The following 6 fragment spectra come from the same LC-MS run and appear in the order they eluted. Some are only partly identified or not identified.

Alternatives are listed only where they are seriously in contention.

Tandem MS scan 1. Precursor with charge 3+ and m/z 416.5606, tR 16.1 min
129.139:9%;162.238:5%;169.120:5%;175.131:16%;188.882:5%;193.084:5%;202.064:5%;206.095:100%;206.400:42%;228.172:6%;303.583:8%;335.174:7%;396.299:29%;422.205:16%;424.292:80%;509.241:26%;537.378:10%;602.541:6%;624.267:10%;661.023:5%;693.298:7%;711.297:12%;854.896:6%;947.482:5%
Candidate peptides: no reliable match
Precursor neutral mass: 1246.660 Da

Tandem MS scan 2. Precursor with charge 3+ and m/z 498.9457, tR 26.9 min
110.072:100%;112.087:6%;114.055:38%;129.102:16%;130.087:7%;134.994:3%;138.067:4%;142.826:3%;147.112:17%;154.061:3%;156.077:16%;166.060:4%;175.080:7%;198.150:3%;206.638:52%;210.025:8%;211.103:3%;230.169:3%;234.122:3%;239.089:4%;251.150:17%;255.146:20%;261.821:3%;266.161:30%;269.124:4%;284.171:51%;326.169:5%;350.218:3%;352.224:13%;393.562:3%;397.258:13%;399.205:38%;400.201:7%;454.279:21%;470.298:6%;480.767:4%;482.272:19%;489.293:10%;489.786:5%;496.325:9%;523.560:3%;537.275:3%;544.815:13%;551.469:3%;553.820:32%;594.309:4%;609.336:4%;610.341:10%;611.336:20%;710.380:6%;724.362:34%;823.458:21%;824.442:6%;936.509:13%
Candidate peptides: not identified
Precursor neutral mass: 1493.815 Da

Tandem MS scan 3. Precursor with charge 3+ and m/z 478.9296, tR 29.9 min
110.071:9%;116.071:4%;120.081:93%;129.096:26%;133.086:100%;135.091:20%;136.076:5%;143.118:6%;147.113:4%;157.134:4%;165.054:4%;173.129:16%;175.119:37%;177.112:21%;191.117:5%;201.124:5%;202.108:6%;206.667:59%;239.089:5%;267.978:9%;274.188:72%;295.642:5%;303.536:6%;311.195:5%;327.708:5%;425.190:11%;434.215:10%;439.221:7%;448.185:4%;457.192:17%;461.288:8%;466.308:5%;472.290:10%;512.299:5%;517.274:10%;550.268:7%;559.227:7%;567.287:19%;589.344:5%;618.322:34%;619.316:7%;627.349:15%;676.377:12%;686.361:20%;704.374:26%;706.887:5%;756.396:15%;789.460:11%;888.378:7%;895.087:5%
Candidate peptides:
#1 AIREFSITQDVR (confidence 0.90)
PTMs: none | Precursor neutral mass: 1433.767 Da | Order not fixed by the main ion series: A1-S6, Q9-D10
Annotation: imm. F 120.08; a2+ 157.13; y1+ 175.12; y2+ 274.19; y4+ 517.27; y5+ 618.32; a6+ 676.38; b6-H2O+ 686.36; b6+ 704.37

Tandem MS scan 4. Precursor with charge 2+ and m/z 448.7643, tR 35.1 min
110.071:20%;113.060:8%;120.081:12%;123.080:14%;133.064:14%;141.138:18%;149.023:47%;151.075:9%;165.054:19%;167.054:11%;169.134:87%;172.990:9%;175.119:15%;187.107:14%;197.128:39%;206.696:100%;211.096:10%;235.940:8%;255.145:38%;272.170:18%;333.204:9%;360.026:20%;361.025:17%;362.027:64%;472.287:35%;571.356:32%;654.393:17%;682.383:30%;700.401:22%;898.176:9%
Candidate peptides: unidentified
Precursor neutral mass: 895.514 Da

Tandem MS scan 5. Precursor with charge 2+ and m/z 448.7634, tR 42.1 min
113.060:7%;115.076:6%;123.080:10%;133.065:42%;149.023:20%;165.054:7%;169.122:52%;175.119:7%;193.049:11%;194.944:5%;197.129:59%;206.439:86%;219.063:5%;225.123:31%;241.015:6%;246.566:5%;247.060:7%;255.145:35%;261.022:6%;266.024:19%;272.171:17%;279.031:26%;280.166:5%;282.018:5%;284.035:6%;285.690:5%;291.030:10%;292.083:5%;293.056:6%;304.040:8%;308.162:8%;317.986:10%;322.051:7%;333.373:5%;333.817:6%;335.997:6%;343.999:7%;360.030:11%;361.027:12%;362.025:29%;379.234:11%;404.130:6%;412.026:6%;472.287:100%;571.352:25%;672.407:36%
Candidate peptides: none found
Precursor neutral mass: 895.512 Da

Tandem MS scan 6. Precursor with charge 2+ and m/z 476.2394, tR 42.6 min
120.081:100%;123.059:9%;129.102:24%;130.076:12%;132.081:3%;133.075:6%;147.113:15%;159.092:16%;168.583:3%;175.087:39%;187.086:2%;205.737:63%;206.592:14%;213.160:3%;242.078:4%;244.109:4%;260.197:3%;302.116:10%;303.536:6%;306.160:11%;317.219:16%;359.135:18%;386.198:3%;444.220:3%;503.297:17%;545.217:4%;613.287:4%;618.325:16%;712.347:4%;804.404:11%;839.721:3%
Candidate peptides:
#1 FWDWGIK (confidence 0.99)
PTMs: none | Precursor neutral mass: 950.464 Da | Order not fixed by the main ion series: none
Annotation: imm. F 120.08; y1-H2O+ 129.10; y1+ 147.11; imm. W 159.09; int(WG) 244.11; y2+ 260.20; int(WD) 302.12; a2+ 306.16; y3+ 317.22; int(DWG) 359.14; y4+ 503.30; int(WDWG) 545.22; y5+ 618.33; y6+ 804.40

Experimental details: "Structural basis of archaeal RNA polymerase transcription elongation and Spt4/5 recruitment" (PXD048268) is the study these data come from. The sample comes from Pyrococcus furiosus. Structure-function study of archaeal RNA polymerase and Spt4/5 in Pyrococcus furiosus. Affinity purification-mass spectrometry compared His-tagged RNA polymerase (rpoD-tagged strain) pulldowns with a His-tag-only control strain to identify interacting proteins, four replicates each. The enzyme used for digestion was trypsin. Which instrument? Q Exactive HF.